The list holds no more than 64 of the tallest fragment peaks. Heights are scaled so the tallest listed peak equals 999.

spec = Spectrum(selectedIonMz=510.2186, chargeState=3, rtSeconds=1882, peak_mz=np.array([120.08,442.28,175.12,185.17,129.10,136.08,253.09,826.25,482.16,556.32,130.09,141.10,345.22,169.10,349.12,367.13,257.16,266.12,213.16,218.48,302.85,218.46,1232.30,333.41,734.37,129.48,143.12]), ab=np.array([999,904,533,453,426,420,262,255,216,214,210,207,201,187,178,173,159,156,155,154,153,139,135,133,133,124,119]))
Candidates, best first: {"HDNDNDDFNPAVR": 0.99}
Mods: none | Calculated monoisotopic mass: 1527.6338 Da | Precursor error: +0.1 ppm | Share of listed intensity explained: 61% | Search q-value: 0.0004 | Neutral mass: 1527.634 Da | Residues whose order the peaks leave open: H1-D2, N5-D7, A11-V12
Annotation:
y1: 175.12
y3: 345.22
y4: 442.28
y5: 556.32
b2: 253.09
b3: 367.13
b4: 482.16
b7: 826.25
y2-NH3: 257.16
b3-H2O: 349.12
internal PA-CO: 141.10
internal PA: 169.10
immonium F: 120.08

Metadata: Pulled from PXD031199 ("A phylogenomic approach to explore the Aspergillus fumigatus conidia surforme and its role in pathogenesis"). Recorded for this sample: material: conidial surface peptides (trypsin shaving); medium: potato dextrose agar. The proteins underwent trypsin digestion. The mass spectrometer used for acquisition was Q Exactive HF.